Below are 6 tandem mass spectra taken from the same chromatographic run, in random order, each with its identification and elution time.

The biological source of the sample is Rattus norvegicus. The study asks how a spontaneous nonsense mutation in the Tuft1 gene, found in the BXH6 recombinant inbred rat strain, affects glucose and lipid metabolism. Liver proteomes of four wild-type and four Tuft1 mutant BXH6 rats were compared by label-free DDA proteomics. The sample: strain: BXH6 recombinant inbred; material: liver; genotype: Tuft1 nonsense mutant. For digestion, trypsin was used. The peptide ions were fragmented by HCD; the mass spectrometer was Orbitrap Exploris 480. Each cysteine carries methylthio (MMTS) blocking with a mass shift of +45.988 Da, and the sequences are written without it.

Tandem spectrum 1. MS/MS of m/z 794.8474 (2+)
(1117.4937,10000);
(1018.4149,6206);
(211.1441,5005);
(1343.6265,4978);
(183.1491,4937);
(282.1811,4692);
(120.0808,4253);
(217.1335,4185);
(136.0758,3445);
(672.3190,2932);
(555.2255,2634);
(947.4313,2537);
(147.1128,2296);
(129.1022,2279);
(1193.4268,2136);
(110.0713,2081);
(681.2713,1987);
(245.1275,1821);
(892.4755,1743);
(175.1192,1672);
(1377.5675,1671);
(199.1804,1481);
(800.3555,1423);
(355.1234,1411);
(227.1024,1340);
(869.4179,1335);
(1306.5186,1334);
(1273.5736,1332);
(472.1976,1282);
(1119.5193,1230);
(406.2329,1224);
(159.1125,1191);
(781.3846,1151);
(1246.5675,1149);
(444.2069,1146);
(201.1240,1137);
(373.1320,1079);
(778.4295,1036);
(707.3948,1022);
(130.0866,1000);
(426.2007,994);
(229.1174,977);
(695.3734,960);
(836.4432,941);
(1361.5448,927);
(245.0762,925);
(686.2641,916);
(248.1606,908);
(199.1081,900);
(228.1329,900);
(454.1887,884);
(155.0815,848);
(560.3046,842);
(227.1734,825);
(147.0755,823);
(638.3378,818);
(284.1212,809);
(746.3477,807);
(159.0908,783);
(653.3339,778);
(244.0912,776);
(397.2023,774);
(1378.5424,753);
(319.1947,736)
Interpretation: EDAGVVCSEFMSLR - 99%
Annotation: y1 = 175.1192, y5 = 653.3339, y7 = 869.4179, y8 = 1018.4149, y9 = 1117.4937, y11 = 1273.5736, b2 = 245.0762, b4 = 373.1320, b5 = 472.1976, y7-H2O(2+) = 426.2007, b4-H2O = 355.1234, b5-H2O = 454.1887, a5 = 444.2069, AGV internal = 228.1329, DAG internal = 244.0912, imm(F) = 120.0808
Elution time: 112.7 minutes

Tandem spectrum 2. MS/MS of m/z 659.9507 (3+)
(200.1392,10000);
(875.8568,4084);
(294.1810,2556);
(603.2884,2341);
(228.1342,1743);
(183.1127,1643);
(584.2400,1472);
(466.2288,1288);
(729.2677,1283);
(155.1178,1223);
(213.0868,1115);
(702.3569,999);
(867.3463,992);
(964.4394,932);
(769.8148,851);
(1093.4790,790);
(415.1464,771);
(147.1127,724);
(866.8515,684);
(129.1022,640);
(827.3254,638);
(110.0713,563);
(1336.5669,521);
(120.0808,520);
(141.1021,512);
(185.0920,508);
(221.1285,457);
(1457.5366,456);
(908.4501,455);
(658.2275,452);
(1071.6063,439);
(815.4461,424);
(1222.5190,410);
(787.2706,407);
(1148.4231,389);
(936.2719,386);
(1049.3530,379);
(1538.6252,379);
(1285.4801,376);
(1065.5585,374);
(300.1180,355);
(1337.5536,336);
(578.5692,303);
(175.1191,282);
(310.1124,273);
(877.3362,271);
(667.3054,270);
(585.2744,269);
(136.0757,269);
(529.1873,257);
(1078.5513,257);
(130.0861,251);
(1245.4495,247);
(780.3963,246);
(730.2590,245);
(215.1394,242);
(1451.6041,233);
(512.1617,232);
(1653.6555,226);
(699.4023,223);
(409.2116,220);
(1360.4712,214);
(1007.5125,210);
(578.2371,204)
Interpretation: NLPDSDNEECLVHGDFK - 99%
Annotation: y1 = 147.1127, y2 = 294.1810, y3 = 409.2116, y4 = 466.2288, y5 = 603.2884, y6 = 702.3569, y7 = 815.4461, y8 = 964.4394, y9 = 1093.4790, y10 = 1222.5190, y11 = 1336.5669, y12 = 1451.6041, y13 = 1538.6252, y13(2+) = 769.8148, y14 = 1653.6555, y14(2+) = 827.3254, y15(2+) = 875.8568, y15(3+) = 584.2400, b2 = 228.1342, y1-H2O = 129.1022, y1-NH3 = 130.0861, y5-H2O = 585.2744, y15-H2O(2+) = 866.8515, b8-H2O = 867.3463, a2 = 200.1392, PD-CO internal = 185.0920, PD internal = 213.0868, PDS internal = 300.1180, HGD internal = 310.1124, PDSD internal = 415.1464, PDSDN internal = 529.1873, PDSDNE internal = 658.2275, imm(H) = 110.0713, imm(F) = 120.0808
Looks chimeric with: ELAVQIYEEAR (2+, m/z 660.84): y1 = 175.1191, y5 = 667.3054, y7 = 908.4501, y8 = 1007.5125, y9 = 1078.5513
Elution time: 68.7 minutes

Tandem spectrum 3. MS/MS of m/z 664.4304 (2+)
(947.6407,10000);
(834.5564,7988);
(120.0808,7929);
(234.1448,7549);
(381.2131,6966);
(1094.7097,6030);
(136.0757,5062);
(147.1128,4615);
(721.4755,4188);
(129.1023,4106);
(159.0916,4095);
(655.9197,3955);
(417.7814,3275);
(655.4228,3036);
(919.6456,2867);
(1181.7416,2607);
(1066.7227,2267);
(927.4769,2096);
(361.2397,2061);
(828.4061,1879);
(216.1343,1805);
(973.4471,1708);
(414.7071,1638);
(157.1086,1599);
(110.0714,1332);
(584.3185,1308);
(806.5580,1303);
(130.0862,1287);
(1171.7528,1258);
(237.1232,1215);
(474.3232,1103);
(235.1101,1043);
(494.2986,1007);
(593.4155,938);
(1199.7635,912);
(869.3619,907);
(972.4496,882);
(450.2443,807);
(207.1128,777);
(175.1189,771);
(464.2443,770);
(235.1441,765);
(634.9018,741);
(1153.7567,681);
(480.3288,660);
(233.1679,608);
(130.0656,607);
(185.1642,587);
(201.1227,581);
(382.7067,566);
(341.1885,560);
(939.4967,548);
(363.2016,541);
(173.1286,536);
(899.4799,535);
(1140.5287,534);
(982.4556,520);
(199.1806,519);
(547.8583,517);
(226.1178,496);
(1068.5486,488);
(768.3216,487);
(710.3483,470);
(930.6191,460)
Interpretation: RPLILQLIFSK - 99%
Annotation: y1 = 147.1128, y2 = 234.1448, y3 = 381.2131, y4 = 494.2986, y10 = 1171.7528, b4 = 480.3288, b5 = 593.4155, b6 = 721.4755, b6(2+) = 361.2397, b7 = 834.5564, b7(2+) = 417.7814, b8 = 947.6407, b8(2+) = 474.3232, b9 = 1094.7097, b9(2+) = 547.8583, b10 = 1181.7416, y1-H2O = 129.1023, y1-NH3 = 130.0862, y2-H2O = 216.1343, y3-H2O = 363.2016, b8-NH3 = 930.6191, a7 = 806.5580, a8 = 919.6456, precursor-H2O(2+) = 655.4228, precursor-NH3(2+) = 655.9197, FS-CO internal = 207.1128, FS internal = 235.1101, imm(F) = 120.0808
Elution time: 100.5 minutes

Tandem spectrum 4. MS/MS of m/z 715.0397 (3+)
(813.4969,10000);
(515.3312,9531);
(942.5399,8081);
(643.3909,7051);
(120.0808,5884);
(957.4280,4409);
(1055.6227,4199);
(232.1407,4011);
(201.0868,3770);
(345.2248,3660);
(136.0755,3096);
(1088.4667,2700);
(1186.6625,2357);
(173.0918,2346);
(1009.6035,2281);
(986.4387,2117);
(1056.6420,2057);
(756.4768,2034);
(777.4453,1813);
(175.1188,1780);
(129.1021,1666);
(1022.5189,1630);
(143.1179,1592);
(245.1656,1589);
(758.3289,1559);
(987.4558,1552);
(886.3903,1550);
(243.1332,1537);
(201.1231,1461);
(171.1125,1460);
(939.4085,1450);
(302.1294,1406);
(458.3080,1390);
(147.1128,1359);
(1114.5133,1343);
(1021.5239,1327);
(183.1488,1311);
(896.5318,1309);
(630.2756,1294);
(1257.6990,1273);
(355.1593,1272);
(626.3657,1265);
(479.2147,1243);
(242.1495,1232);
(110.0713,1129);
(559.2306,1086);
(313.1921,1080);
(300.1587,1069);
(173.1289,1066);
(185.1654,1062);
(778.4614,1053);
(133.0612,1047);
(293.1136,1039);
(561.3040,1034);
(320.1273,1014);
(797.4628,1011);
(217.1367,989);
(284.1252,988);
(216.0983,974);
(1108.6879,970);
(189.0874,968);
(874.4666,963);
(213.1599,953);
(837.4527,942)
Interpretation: AETAGEAQQAMLEGLQGILGR - 90%
Annotation: y1 = 175.1188, y2 = 232.1407, y3 = 345.2248, y4 = 458.3080, y5 = 515.3312, y6 = 643.3909, y7 = 756.4768, y8 = 813.4969, y9 = 942.5399, y10 = 1055.6227, y11 = 1186.6625, y12 = 1257.6990, b2 = 201.0868, b6 = 559.2306, b7 = 630.2756, b8 = 758.3289, b9 = 886.3903, b10 = 957.4280, b11 = 1088.4667, y6-NH3 = 626.3657, b3-H2O = 284.1252, b4-H2O = 355.1593, b10-H2O = 939.4085, a2 = 173.0918, GL-CO internal = 143.1179, GL internal = 171.1125, LQ internal = 242.1495, LE internal = 243.1332
Elution time: 116.9 minutes

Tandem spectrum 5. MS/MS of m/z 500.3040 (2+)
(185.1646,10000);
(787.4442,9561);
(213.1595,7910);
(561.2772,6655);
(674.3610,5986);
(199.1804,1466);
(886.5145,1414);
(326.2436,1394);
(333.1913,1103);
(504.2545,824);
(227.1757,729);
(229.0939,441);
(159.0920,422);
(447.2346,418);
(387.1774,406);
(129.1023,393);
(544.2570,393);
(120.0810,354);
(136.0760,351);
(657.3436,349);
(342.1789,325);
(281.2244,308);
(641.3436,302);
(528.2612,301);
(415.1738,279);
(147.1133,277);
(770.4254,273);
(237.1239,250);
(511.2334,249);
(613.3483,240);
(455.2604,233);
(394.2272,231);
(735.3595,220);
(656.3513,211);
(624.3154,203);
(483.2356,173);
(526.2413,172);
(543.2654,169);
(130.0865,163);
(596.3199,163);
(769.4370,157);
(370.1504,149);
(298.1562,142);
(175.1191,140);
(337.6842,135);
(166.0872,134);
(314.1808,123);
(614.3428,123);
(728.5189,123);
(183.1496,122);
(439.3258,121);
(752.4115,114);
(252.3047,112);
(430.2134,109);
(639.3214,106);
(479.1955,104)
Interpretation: IVILGGNWK - 99%
Annotation: y1 = 147.1133, y2 = 333.1913, y3 = 447.2346, y4 = 504.2545, y5 = 561.2772, y6 = 674.3610, y6(2+) = 337.6842, y7 = 787.4442, y7(2+) = 394.2272, y8 = 886.5145, b2 = 213.1595, b3 = 326.2436, b4 = 439.3258, y1-H2O = 129.1023, y1-NH3 = 130.0865, y7-NH3 = 770.4254, a2 = 185.1646, IL-CO internal = 199.1804, IL internal = 227.1757, GGN internal = 229.0939, LGGN internal = 342.1789, GGNW internal = 415.1738, imm(W) = 159.0920
Elution time: 74.1 minutes

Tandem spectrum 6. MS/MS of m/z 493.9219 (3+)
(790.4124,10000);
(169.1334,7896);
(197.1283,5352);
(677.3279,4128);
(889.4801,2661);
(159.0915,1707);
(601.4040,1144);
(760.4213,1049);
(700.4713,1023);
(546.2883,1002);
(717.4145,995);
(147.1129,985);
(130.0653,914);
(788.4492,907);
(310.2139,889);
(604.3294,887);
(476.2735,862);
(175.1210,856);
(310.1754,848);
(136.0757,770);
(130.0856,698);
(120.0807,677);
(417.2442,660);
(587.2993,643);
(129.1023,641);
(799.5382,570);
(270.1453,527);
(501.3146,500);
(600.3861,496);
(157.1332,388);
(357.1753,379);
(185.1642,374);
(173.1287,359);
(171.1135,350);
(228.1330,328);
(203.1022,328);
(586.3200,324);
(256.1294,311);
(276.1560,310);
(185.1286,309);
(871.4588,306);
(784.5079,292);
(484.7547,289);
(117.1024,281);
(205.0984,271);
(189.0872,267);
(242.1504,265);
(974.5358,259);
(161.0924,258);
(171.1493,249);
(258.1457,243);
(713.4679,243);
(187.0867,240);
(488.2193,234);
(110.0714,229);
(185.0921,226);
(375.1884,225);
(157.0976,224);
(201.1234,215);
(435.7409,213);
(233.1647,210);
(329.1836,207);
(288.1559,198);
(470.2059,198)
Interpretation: TTATMWALQSIEK - 99%
Annotation: y1 = 147.1129, y2 = 276.1560, y4 = 476.2735, y5 = 604.3294, y6 = 717.4145, y7 = 788.4492, y8 = 974.5358, b2 = 203.1022, b4 = 375.1884, y1-H2O = 129.1023, y1-NH3 = 130.0856, y2-H2O = 258.1457, y5-H2O = 586.3200, y5-NH3 = 587.2993, b2-H2O = 185.0921, b3-H2O = 256.1294, b4-H2O = 357.1753, b5-H2O = 488.2193, imm(W) = 159.0915
Elution time: 84.3 minutes